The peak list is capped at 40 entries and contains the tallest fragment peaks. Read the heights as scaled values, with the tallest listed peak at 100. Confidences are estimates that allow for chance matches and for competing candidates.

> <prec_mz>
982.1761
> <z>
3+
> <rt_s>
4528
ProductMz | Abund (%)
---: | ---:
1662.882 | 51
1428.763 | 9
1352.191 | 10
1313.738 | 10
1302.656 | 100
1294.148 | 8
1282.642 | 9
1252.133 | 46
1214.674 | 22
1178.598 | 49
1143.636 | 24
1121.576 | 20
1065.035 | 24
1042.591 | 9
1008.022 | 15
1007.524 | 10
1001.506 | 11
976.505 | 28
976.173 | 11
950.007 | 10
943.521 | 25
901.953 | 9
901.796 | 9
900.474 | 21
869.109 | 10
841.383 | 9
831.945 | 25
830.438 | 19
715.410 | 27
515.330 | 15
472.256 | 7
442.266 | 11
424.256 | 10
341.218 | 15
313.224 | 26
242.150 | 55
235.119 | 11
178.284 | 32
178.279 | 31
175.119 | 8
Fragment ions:
* 175.119 = y_1
* 515.330 = y_5
* 715.410 = y_7
* 830.438 = y_8
* 943.521 = y_9
* 1042.591 = y_10
* 1143.636 = y_11
* 1214.674 = y_12
* 1313.738 = y_13
* 1428.763 = y_14
* 1662.882 = y_16
* 831.945 = y_16++
* 900.474 = y_17++
* 950.007 = y_18++
* 1007.524 = y_19++
* 1065.035 = y_20++
* 1121.576 = y_21++
* 1178.598 = y_22++
* 1252.133 = y_23++
* 1302.656 = y_24++
* 1352.191 = y_25++
* 901.796 = y_25+++
* 242.150 = b_3
* 341.218 = b_4
* 442.266 = b_5
* 1282.642 = b_12
* 1001.506 = b_19++
* 1294.148 = y_24-NH3++
* 424.256 = b_5-H2O
* 313.224 = a_4
* 976.173 = parent-H2O+++
* 976.505 = parent-NH3+++
* 235.119 = HP internal
* 1008.022 = y_19++ iso1
ID: AGLVTFNLDDVHPHDVATVLDAEGIAVR, very high, 99%
Modified residues: none; Molecular formula: C130H206N36O42; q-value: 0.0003; Protein match: Cysteine desulfurase SufS (sufS, O32164); Location: 329-356; Species: Bacillus subtilis; Order not fixed by the main ion series: A1-L3, P13-H14, A22-E23, G24-V27

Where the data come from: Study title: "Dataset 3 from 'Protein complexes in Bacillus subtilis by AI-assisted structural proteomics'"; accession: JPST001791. Origin (species): Bacillus subtilis subsp. subtilis str. 168. Recorded for this sample: strain: 168; material: cells, soluble proteome; treatment: in-cell crosslinking with DSSO; extract: crosslinked peptides enriched by cation exchange and size exclusion chromatography. Proteins were digested with trypsin. Mass spectrometer: Orbitrap Fusion Lumos.